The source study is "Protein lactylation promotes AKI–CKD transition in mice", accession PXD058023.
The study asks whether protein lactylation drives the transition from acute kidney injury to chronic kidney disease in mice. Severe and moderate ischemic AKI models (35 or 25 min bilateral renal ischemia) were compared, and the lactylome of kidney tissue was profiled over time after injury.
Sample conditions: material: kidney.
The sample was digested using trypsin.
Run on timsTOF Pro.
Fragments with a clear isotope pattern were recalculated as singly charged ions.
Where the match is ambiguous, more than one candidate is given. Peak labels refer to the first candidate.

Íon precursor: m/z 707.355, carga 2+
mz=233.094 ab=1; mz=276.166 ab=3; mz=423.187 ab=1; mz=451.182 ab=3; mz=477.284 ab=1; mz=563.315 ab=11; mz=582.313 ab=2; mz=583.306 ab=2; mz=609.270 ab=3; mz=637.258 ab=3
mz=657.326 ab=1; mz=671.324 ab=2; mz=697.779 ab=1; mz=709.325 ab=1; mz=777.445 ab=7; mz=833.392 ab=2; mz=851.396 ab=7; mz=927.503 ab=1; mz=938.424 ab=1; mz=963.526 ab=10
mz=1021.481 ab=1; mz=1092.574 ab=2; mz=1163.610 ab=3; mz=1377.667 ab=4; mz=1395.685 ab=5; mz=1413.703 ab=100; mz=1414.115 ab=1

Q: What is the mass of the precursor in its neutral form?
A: It is 1412.695 Da, since (m/z − 1.00728) × 2 gives that value.

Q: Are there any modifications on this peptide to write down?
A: Yes. What should be reported: hydroxyisobutyrylation on K6.

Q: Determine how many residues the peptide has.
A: Residues: 11.

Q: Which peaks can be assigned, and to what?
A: 233.09 -> b2-H2O; 276.17 -> y2; 423.19 -> a4; 451.18 -> b4; 563.32 -> y5; 582.31 -> y9^2; 609.27 -> a5; 637.26 -> b5; 777.45 -> y6; 833.39 -> b6-H2O; 851.40 -> b6; 938.42 -> b7; 963.53 -> y7; 1092.57 -> y8; 1163.61 -> y9; 1413.70 -> parent

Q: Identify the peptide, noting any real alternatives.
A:
* YSAEWK[hydroxyisobutyryl]STVTR, 90%